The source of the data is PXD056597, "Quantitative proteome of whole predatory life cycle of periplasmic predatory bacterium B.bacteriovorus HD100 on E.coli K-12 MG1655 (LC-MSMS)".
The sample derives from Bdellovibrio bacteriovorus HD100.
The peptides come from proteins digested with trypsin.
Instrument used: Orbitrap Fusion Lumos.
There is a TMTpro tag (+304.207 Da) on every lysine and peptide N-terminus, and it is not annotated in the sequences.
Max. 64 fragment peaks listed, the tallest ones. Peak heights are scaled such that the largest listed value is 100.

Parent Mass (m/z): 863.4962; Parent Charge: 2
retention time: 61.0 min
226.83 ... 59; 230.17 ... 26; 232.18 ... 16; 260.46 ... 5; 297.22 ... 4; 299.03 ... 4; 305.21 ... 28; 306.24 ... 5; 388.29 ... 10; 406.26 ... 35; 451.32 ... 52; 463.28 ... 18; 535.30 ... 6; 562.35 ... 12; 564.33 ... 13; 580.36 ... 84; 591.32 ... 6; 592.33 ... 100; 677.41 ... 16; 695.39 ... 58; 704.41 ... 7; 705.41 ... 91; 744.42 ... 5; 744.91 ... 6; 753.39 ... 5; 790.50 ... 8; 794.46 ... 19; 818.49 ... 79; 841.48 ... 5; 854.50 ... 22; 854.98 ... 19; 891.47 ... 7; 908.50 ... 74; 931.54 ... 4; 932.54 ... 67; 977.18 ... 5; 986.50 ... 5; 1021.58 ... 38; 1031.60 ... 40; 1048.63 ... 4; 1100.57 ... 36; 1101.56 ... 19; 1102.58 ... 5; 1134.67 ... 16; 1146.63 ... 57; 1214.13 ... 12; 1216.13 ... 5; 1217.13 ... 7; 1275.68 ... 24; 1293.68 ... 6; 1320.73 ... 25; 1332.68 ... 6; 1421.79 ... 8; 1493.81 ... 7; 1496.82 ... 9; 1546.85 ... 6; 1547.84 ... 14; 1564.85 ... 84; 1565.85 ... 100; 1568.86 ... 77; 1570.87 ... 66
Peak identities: 451.32 = y1 +K; 580.36 = y2 +E; 695.39 = y3 +D; 794.46 = y4 +V; 908.50 = y5 +N; 1021.58 = y6 +I; 1134.67 = y7 +I; 1320.73 = y9 +GE; 406.26 = b1 +T; 463.28 = b2 +G; 592.33 = b3 +E; 705.41 = b4 +I; 818.49 = b5 +I; 932.54 = b6 +N; 1031.60 = b7 +V; 1146.63 = b8 +D; 1275.68 = b9 +E; 562.35 = y2-H2O; 891.47 = y5-NH3; 564.33 = a3; 677.41 = a4; 790.50 = a5; 854.50 = precursor-H2O 2+; 854.98 = precursor-NH3 2+; 305.21 = cleaved tag
Proposed peptides:
* TGEIINVDEK | secure, 99%
Molecular formula: C63[13C]14H130N14[15N]4O25 | Calculated monoisotopic mass: 1724.9806 Da | Bond coverage: 9 of 9 | Source protein: DNA-binding protein HU (Bd0711, Q6MPX7) | Position in protein: 65-74 | Species: Bdellovibrio bacteriovorus | Order not fixed by the main ion series: none